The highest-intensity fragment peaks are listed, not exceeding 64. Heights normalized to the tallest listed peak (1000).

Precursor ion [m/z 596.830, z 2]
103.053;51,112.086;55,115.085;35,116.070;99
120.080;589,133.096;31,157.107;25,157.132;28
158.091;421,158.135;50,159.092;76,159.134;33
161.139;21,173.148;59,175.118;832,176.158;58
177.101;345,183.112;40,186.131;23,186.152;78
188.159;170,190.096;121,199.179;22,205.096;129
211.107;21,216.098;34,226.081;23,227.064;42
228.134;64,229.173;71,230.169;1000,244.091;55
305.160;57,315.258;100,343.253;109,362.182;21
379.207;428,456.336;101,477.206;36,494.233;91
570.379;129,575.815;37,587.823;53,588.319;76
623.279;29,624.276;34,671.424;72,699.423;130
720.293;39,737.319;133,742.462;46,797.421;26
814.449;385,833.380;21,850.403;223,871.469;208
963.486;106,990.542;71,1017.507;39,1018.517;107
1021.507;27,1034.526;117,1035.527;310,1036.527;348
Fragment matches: 175.12: y1 +R | 379.21: y3 +GF | 494.23: y4 +D | 623.28: y5 +E | 737.32: y6 +N | 850.40: y7 +L | 343.25: b1 +[TMT6plex]-I | 456.34: b2 +L | 570.38: b3 +N | 699.42: b4 +E | 814.45: b5 +D | 871.47: b6 +G | 157.11: y1-H2O | 158.09: y1-NH3 | 305.16: y2-NH3 | 362.18: y3-NH3 | 477.21: y4-NH3 | 720.29: y6-NH3 | 833.38: y7-NH3 | 797.42: b5-NH3 | 315.26: a1 | 671.42: a4 | 587.82: precursor-H2O++ | 588.32: precursor-NH3++ | 177.10: internal GF-CO | 205.10: internal GF | 216.10: internal NE-CO | 226.08: internal NE-H2O | 228.13: internal LN | 244.09: internal NE | 112.09: imm R-NH3 | 120.08: imm F | 230.17: tag ion
Top candidate: [TMT6plex]-ILNEDGFR
Confidence in the match: 99%
Could also be: -
Intensity explained: 72%
Neutral mass: 1191.645 Da

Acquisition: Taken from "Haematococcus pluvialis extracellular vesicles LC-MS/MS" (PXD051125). EVs isolated from culture medium; proteins extracted with an exosome protein kit, reduced with DTT, alkylated with iodoacetamide, trypsin digested, C18 desalted, TMT labelled, HPLC fractionated, LC-MS/MS, MaxQuant. Recorded for this sample: organism: Haematococcus pluvialis; material: extracellular vesicles from culture medium; treatment: high light (350 µmol/m2/s) and sodium acetate (45 mM) stress; extract: exosome protein extraction kit, tryptic peptides; method: TMT labelling, HPLC fractionation, LC-MS/MS. For digestion, trypsin was used.